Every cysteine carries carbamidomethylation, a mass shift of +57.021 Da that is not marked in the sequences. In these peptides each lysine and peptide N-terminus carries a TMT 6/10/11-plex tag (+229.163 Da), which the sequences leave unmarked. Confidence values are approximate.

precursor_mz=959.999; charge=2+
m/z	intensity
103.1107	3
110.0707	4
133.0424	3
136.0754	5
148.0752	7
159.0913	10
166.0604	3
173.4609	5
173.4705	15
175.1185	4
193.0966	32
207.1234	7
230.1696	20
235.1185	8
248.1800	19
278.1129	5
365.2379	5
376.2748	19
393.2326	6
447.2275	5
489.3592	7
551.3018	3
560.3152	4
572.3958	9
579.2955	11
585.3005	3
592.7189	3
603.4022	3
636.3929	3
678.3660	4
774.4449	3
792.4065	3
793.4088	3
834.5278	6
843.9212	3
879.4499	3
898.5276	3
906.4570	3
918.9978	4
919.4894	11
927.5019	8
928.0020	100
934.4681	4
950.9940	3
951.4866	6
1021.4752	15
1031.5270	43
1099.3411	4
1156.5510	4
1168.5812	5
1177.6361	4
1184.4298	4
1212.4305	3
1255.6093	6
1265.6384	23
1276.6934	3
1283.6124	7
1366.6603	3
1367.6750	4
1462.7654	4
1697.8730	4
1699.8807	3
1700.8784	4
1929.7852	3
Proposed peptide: YGEVNNDYVM(ox)IK, 0.99
Elemental formula: C80[13C]8H137N17[15N]2O26S | Monoisotopic mass: 1917.9912 Da | Explained intensity: 47% | Bonds covered: 9 of 11 | Neutral mass: 1917.983 Da
Assignments: imm(Y) (136.0754), tag ion (230.1696), a1 (365.2379), y1 (376.2748), b1 (393.2326), y2 (489.3592), a3 (551.3018), y3-64 (572.3958), b3 (579.2955), y3 (636.3929), b4 (678.3660), b5 (792.4065), y5-64 (834.5278), y5 (898.5276), b6 (906.4570), precursor-64^2 (928.0020), precursor-18^2 (950.9940), precursor-17^2 (951.4866), b7 (1021.4752), y8-64 (1177.6361), a9 (1255.6093), b9 (1283.6124), y11-64 (1462.7654)

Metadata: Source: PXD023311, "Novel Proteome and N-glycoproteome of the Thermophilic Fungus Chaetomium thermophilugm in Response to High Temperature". Sample origin: Thermochaetoides thermophila. Experimental condition: strain: CGMCC 3.17990; material: mycelium; medium: CCM medium; time: 3 days growth; temperature: 30, 50 and 55 °C mixed in one TMT set; fraction: 18. Cleavage enzyme: trypsin. Mass spectrometer: Q Exactive Plus. Fragmentation method: HCD.